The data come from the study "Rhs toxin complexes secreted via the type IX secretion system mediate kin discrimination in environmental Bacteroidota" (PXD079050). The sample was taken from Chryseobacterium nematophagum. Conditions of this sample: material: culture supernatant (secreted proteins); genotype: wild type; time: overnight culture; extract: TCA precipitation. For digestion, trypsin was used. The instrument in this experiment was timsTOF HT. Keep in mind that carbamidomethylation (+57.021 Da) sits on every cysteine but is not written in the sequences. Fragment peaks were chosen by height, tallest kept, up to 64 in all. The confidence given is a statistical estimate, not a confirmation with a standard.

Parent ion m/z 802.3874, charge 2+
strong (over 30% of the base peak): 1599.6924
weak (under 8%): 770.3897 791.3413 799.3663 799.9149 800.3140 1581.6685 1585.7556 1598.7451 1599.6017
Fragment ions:
770.3897: prec-64(2+)
Call: HVIM[Oxidation]DGNNLGFTGGR
Certainty: 60%